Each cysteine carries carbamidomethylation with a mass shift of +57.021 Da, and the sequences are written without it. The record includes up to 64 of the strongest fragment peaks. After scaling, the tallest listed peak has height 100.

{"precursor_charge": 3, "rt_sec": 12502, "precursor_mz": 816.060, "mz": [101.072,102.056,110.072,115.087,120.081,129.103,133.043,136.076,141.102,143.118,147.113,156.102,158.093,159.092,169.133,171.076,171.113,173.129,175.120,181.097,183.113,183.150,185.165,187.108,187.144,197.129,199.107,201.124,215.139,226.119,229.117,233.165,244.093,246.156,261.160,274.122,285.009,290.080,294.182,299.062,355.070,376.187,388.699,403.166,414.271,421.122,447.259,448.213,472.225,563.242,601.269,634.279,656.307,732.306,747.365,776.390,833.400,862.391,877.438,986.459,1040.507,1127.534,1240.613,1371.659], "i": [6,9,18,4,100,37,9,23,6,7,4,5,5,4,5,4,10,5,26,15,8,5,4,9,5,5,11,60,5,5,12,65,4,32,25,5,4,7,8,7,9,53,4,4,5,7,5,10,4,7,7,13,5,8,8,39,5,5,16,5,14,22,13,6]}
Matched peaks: immonium E = 102.056, immonium F = 120.081, immonium C(cam) = 133.043, immonium Y = 136.076, y1-NH3 = 158.093, int(VP-CO) = 169.133, int(PT-CO) = 171.113, int(LS-CO) = 173.129, y1 = 175.120, int(PT-H2O) = 181.097, int(LS-H2O) = 183.113, int(TL-CO) = 187.144, int(VP) = 197.129, int(PT) = 199.107, int(LS) = 201.124, int(TL) = 215.139, int(ID) = 229.117, a2 = 233.165, b2 = 261.160, int(LC) = 274.122, int(CE) = 290.080, b3 = 376.187, y7 2+ = 388.699, int(LCE) = 403.166, int(CEM) = 421.122, int(PTLC) = 472.225, int(PTLCE) = 601.269, int(PTLCEM) = 732.306, y7 = 776.390, y8 = 877.438, y17 2+ = 986.459, y9 = 1040.507, y10 = 1127.534, y11 = 1240.613, y12 = 1371.659
Sequence: FIDVPTLCEMLSYTPSSSKDR
Confidence in the match: 0.99
Modifications: only the fixed ones; Monoisotopic mass: 2445.1556 Da; Explained intensity: 71%; From protein: Mannose-6-phosphate isomerase (MPI, P34949); Protein's organism: Homo sapiens; Residues the ladder does not order: F1-I2, P5-E9, P15-D20

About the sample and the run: The analysed material came from Homo sapiens. Experimental condition: material: peripheral blood mononuclear cells; treatment: untreated control; extract: cytoplasmic proteins; method: LC-MS/MS, Q Exactive. Digestion protease: trypsin. The technique used to fragment the peptides was HCD.